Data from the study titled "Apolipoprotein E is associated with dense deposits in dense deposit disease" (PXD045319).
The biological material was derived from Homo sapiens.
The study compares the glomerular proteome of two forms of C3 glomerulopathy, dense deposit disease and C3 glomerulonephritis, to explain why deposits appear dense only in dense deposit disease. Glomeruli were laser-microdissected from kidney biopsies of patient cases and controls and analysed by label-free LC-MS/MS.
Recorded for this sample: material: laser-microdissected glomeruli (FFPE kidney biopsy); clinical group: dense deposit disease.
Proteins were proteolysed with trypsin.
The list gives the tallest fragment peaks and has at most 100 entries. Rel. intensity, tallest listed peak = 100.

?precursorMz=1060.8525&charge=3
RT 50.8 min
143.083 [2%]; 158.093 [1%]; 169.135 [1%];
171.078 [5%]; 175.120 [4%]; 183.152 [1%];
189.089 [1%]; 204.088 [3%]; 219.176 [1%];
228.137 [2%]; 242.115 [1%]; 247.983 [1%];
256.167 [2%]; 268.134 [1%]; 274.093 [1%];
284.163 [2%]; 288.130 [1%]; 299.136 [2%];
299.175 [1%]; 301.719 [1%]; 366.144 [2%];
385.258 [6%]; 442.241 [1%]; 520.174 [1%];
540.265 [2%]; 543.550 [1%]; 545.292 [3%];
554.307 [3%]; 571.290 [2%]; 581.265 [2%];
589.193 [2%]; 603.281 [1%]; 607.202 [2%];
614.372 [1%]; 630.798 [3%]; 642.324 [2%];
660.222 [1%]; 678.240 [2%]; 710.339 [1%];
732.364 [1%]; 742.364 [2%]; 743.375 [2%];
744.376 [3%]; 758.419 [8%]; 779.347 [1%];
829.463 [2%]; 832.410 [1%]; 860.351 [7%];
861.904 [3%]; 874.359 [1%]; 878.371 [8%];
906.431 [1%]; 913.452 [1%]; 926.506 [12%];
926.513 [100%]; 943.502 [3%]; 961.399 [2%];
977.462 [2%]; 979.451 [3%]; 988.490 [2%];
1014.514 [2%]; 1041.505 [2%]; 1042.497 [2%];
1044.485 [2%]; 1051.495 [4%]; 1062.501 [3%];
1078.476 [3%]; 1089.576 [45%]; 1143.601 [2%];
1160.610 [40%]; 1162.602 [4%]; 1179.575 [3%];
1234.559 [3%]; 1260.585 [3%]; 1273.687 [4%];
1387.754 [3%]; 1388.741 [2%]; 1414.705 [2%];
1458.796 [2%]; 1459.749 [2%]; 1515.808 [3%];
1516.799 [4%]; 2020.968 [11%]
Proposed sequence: ASN[Deamidated]GM[Oxidation]EASITVTVTGTQGANLAYPAGSTQPIR, probable
Mods: deamidation on N3 and oxidation on M5 | Precursor mass error: -1.5 ppm | Explained intensity: 49% | Cleavages seen: 16 of 31 | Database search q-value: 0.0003 | Species: Homo sapiens | Order not shown by the fragments: A1-E6, S8-I9, T10-V11, T12-Q17, G26-S27, T28-Q29, P30-I31
Peak annotations:
y1: 175.120
y3: 385.258
y5: 614.372
y7: 758.419
y8: 829.463
y9: 926.506
y10: 1089.576
y10^2: 545.292
y11: 1160.610
y12: 1273.687
y13: 1387.754
y14: 1458.796
y15: 1515.808
b6: 607.202
b7: 678.240
b9: 878.371
b11: 1078.476
b21: 2020.968
y1-NH3: 158.093
y5-NH3^2: 299.175
y11-NH3: 1143.601
b6-H2O: 589.193
b7-H2O: 660.222
b9-H2O: 860.351
b10-H2O: 961.399
b13-H2O: 1260.585
internal ST-H2O: 171.078
internal ST: 189.089
internal NL: 228.137
y15+i: 1516.799